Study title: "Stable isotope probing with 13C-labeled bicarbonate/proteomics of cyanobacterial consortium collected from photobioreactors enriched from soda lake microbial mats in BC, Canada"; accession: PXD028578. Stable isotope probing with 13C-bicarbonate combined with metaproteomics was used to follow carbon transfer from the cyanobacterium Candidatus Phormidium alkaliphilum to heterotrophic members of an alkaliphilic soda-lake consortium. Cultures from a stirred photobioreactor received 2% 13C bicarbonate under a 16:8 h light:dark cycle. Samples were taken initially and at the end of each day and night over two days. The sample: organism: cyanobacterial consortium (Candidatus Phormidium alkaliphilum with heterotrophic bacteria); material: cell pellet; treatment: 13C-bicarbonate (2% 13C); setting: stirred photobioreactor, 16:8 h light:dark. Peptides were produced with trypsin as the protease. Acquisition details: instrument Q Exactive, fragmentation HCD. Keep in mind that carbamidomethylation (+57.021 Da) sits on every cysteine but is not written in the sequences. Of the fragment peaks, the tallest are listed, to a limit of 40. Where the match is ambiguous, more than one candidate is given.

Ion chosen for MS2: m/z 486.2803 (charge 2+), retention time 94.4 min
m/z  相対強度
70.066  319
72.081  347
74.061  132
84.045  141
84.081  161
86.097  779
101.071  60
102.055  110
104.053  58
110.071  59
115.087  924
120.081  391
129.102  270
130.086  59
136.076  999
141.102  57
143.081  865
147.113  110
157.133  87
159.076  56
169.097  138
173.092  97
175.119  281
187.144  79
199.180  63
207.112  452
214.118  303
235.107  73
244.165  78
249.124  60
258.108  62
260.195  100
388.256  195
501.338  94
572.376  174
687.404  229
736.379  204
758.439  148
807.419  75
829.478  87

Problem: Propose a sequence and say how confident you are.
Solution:
* AAAADALGALK - 99%

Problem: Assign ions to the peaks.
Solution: 84.081: K-17 immonium; 86.097: L/I immonium; 115.087: a2; 129.102: y1-18; 130.086: y1-17; 143.081: b2; 147.113: y1; 214.118: b3; 258.108: int AAD; 260.195: y2; 388.256: y4; 501.338: y5; 572.376: y6; 687.404: y7; 758.439: y8; 829.478: y9

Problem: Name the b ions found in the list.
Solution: b2 and b3.

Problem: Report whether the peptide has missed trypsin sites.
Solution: There are none.

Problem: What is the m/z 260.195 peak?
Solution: The ion y2 accounts for m/z 260.195: the last 2 residues (LK), charge 1+.